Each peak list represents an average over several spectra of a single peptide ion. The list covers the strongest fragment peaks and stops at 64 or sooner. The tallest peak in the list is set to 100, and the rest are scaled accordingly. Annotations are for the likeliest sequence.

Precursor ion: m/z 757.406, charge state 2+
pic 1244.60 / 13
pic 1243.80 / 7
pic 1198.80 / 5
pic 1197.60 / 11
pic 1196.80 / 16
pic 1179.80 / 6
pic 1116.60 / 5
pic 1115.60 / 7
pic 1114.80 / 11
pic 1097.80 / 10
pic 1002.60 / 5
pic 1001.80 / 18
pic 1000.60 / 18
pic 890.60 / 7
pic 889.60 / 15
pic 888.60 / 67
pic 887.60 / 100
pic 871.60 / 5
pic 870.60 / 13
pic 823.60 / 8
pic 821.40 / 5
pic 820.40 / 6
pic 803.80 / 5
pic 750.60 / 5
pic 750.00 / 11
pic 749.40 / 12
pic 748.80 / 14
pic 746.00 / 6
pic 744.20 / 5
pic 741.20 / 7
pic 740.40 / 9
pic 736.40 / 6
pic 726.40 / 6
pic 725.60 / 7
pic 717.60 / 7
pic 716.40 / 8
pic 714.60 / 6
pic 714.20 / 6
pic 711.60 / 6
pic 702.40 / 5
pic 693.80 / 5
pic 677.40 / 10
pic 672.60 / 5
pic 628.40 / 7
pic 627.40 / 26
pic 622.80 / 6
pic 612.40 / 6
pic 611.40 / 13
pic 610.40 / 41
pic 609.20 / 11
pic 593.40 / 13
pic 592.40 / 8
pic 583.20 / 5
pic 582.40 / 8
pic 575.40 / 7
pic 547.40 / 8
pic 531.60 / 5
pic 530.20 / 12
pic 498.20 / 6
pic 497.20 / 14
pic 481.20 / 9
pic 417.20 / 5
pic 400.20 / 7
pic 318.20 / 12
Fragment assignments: {"887.60": "y8", "888.60": "y8 M+1", "610.40": "b6-NH3", "627.40": "b6", "1000.60": "y9", "1196.80": "b11", "497.20": "b5-NH3", "748.80": "precursor-H2O^2", "611.40": "b6-NH3 M+1", "870.60": "y8-NH3", "318.20": "y3", "530.20": "y5", "609.20": "b6-H2O", "1114.80": "y10", "677.40": "y6", "1097.80": "b10 or y10-NH3", "628.40": "b6 M+1", "1243.80": "y11", "400.20": "b4", "820.40": "b8-NH3", "498.20": "b5-NH3 M+1", "1179.80": "b11-NH3", "417.20": "y4", "871.60": "y8-NH3 M+1"}
Shortlist:
- GNVENIPIM(ox)LVGNK: 99%
Formula: C65H112N18O21S; Explained intensity: 59%; Bond coverage: 8 of 13

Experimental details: The sample was obtained from Danio rerio. Ion dissociation was performed by CID. Fragments were measured at unit resolution, so match them within 0.5 m/z.